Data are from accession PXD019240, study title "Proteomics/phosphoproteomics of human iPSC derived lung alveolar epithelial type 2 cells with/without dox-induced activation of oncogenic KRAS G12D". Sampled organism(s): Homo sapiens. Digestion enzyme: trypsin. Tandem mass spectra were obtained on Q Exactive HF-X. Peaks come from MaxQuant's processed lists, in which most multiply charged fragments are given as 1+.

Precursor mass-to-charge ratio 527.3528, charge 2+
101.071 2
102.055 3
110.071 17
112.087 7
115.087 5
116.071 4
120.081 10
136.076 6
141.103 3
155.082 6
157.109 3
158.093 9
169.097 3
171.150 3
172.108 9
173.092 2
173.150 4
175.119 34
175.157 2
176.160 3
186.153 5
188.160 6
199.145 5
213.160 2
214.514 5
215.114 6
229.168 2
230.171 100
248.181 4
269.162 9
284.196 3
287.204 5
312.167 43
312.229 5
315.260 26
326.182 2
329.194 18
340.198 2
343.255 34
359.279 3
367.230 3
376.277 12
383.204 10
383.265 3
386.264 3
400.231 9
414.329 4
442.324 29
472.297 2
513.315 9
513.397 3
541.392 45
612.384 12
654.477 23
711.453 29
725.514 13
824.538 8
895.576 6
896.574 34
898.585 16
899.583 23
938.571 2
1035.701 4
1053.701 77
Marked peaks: 175.12 is y_1 | 329.19 is y_3 | 400.23 is y_4 | 513.32 is y_5 | 612.38 is y_6 | 711.45 is y_7 | 343.26 is b_1 | 442.32 is b_2 | 541.39 is b_3 | 654.48 is b_4 | 725.51 is b_5 | 157.11 is y_1-H2O | 158.09 is y_1-NH3 | 215.11 is y_2-NH3 | 312.17 is y_3-NH3 | 383.20 is y_4-NH3 | 315.26 is a_1 | 414.33 is a_2 | 513.40 is a_3 | 1053.70 is parent | 141.10 is int. AP-CO | 155.08 is int. PG | 169.10 is int. AP | 171.15 is int. VV-CO | 199.15 is int. VV | 213.16 is int. VI | 284.20 is int. VIA | 312.23 is int. VVI | 383.27 is int. VVIA | 112.09 is imm(R-NH3) | 230.17 is cleaved tag
Candidate: (+229.16)-IVVIAPGR
Match confidence: very high, 99%
Modifications: a TMT 6/10/11-plex tag on the N-terminus
Theoretical neutral mass: 1052.6909 Da
Mass error: +0.1 ppm
Bonds covered: 6 of 7
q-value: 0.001
From protein: SWI/SNF-related matrix-associated actin-dependent regulator of chromatin subfamily A-like protein 1 (SMARCAL1, Q9NZC9)
Protein positions: 661-668
Protein's organism: Homo sapiens
Neutral mass: 1052.691 Da
Order not shown by the fragments: P6-G7